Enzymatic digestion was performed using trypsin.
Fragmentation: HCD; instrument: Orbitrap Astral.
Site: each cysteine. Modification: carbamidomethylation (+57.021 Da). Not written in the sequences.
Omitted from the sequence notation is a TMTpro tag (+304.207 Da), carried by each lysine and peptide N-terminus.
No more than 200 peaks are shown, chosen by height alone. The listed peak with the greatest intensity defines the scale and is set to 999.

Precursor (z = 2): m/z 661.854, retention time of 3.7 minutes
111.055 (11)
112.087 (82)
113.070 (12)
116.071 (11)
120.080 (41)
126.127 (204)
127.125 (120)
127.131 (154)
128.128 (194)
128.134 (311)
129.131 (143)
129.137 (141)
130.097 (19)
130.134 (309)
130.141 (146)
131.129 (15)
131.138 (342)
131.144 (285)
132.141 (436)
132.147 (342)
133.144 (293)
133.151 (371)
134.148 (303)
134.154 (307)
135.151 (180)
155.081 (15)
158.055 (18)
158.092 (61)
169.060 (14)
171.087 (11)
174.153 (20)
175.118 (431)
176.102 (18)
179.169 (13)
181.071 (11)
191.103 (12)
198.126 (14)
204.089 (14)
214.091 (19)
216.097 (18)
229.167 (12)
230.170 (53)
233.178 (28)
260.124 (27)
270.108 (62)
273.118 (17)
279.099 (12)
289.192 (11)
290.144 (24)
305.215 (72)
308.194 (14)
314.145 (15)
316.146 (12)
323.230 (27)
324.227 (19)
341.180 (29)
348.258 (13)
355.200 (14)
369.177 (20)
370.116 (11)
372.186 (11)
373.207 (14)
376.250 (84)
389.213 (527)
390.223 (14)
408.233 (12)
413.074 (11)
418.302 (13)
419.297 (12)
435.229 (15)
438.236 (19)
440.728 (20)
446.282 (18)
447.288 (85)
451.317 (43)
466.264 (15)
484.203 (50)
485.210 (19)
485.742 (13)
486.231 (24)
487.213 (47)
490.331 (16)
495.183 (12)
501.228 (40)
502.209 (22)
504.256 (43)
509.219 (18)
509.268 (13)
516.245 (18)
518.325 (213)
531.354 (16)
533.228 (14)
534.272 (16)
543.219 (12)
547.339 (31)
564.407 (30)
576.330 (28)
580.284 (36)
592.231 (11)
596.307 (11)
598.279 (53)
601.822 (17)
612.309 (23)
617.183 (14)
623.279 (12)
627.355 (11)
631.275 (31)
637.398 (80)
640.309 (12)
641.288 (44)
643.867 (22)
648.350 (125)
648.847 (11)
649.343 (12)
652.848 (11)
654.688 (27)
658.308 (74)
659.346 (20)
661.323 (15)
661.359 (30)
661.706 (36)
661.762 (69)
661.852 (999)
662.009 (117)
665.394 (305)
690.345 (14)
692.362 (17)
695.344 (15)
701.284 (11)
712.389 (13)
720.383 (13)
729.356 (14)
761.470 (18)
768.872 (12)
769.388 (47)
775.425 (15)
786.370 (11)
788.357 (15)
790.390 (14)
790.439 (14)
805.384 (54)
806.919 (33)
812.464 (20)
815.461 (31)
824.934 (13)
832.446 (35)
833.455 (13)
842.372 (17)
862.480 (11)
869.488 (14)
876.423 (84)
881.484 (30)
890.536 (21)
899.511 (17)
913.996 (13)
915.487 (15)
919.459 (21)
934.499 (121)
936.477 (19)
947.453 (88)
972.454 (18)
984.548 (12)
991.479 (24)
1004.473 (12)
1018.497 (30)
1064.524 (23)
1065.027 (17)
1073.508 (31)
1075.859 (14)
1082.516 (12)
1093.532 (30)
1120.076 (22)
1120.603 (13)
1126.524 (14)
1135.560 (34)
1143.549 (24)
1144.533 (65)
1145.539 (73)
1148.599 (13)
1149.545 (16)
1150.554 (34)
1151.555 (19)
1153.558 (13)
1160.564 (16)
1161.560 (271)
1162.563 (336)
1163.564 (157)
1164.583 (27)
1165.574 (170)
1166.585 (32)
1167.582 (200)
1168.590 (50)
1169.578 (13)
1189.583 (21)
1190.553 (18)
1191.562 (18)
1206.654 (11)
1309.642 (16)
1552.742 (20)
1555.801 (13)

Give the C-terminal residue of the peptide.
Arginine (R)

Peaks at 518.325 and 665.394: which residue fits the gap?
The spacing of 147.069 matches phenylalanine (F), whose residue mass is 147.068.

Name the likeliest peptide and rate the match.
AAAFPGDVDR, probability 0.99

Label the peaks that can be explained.
112.09 Imm-R-NH3
120.08 Imm-F
126.13 reporter ion
127.13 reporter ion
127.13 reporter ion
128.13 reporter ion
128.13 reporter ion
129.13 reporter ion
129.14 reporter ion
130.13 reporter ion
130.14 reporter ion
131.14 reporter ion
131.14 reporter ion
132.14 reporter ion
132.15 reporter ion
133.14 reporter ion
133.15 reporter ion
134.15 reporter ion
134.15 reporter ion
135.15 reporter ion
155.08 PG internal
158.09 y1-NH3
175.12 y1
270.11 PGD internal
273.12 y2-NH3
290.14 y2
305.22 whole tag
348.26 a1
369.18 PGDV internal
372.19 y3-NH3
376.25 b1
389.21 y3
419.30 a2
447.29 b2
484.20 PGDVD internal
485.21 PGDVD internal M+1
486.23 y4-H2O
487.21 y4-NH3
490.33 a3
518.33 b3
637.40 a4
640.31 y6-H2O
641.29 y6-NH3
652.85 prec-H2O++
658.31 y6
661.85 prec++
665.39 b4
788.36 y7-NH3
805.38 y7
876.42 y8
934.50 b7
947.45 y9
1148.60 b9

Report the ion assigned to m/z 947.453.
m/z 947.453 is due to y9, that is, the last 9 residues (AAFPGDVDR), charge 1+.